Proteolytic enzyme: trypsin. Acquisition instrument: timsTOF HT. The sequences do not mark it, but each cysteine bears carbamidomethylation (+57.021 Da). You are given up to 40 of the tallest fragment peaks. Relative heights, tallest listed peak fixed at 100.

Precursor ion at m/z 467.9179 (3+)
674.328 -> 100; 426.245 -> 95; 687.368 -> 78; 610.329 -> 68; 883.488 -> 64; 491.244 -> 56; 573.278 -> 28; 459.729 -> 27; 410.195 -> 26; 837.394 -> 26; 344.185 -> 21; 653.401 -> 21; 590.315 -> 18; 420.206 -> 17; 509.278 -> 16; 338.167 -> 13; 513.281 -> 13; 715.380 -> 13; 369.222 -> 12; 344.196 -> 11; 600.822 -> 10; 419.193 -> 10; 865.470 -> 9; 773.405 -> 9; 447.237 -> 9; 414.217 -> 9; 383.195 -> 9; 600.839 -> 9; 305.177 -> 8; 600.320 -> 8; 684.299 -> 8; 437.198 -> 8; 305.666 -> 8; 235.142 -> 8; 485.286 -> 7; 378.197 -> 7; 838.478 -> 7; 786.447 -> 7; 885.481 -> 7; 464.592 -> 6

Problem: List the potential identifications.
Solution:
1. TTMGKPVPVADTGK (very high, 99%)

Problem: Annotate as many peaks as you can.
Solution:
y3	305.177
y7++	344.185
int(PVAD)	383.195
int(MGKP)	414.217
y4	420.206
y5	491.244
y6-NH3	573.278
y6	590.315
y12++	600.320
y12++ M+1	600.822
y7	687.368
b7	715.380
y8	786.447
y9-H2O	865.470
y9	883.488
Probably mixed in: VYTM[+15.9949]GPPR (2+), giving y3 369.222, y4 426.245, y6 674.328, y7 837.394